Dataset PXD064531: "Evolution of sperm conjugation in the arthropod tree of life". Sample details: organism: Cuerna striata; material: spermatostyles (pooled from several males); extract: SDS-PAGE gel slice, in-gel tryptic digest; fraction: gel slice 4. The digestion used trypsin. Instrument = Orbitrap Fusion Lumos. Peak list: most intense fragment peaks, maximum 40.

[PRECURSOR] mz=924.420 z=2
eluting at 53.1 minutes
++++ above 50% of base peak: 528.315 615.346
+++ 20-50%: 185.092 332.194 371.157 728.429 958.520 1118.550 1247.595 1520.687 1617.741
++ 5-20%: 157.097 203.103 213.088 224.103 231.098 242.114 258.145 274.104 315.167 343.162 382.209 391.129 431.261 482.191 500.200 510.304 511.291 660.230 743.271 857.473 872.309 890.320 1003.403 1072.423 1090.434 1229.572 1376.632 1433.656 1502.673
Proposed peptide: ETPSGEEC[+57.0215]TELSPVGQK
Reliability: 0.99
Alternative assignments: none
Intensity explained: 93%
Bonds covered: 13 of 16
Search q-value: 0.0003
From protein: Cytosol aminopeptidase (g.23098, A0A1B6G7K8)
Location: 36-52
Measured neutral mass: 1846.825 Da
Peak labels: internal VG = 157.10; internal PS = 185.09; a2 = 203.10; b2-H2O = 213.09; internal PSG-H2O = 224.10; b2 = 231.10; internal PSG = 242.11; y2-NH3 = 258.15; internal SGE = 274.10; y3-NH3 = 315.17; y3 = 332.19; internal TPSG = 343.16; internal PSGE = 371.16; internal PVGQ = 382.21; internal EC[+57.0215]T = 391.13; y4 = 431.26; internal PSGEE = 500.20; y5-NH3 = 511.29; y5 = 528.32; y6 = 615.35; internal PSGEEC[+57.0215] = 660.23; y7 = 728.43; y8 = 857.47; b8-H2O = 872.31; b8 = 890.32; y9 = 958.52; y10 = 1118.55; y11 = 1247.60; y12 = 1376.63; y13 = 1433.66; y14-H2O = 1502.67; y14 = 1520.69; y15 = 1617.74